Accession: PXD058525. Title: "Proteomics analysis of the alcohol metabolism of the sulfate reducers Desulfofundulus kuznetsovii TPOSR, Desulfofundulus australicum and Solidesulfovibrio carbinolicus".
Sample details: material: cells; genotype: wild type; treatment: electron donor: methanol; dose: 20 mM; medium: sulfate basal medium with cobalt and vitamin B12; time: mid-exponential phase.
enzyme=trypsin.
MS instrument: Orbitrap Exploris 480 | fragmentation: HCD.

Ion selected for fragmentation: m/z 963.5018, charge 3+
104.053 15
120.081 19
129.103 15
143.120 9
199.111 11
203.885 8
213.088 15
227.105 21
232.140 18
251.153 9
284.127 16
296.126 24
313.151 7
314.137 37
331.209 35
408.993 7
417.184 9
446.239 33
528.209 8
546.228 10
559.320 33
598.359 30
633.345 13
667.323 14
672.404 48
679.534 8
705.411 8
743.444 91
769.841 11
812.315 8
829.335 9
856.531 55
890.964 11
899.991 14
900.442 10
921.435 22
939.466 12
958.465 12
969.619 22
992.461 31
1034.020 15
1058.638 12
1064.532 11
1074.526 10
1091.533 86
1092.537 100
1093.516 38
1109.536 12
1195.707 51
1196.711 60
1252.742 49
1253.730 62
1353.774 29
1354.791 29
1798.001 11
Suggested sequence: GWNTPHEVAVPDTMTGPELLALLDVGR [99%]
Modified residues: none
Formula: C128H202N34O40S
Explained intensity: 71%
Cleavages seen: 14 of 26
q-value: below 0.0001
Protein match: Thiamine S protein (C3Y92_00785, A0A4P6HFC4)
Location: 21-47
Neutral mass: 2887.484 Da
Order taken from the database: G1-V8, P11-M14, P17-E18, G26-R27
Assigned peaks: 104.05: imm(M); 213.09: PD internal; 227.11: PE internal; 232.14: y2; 284.13: GPE internal; 296.13: PDT-H2O internal; 313.15: NTP internal; 314.14: PDT internal; 331.21: y3; 446.24: y4; 546.23: PDTMT internal; 559.32: y5; 598.36: y11 2+; 672.40: y6; 743.44: y7; 856.53: y8; 890.96: y17-NH3 2+; 921.44: b8; 969.62: y9; 992.46: b9; 1064.53: b20-H2O 2+; 1091.53: b10; 1092.54: b10 isotope; 1195.71: y11; 1196.71: y11 isotope; 1252.74: y12; 1353.77: y13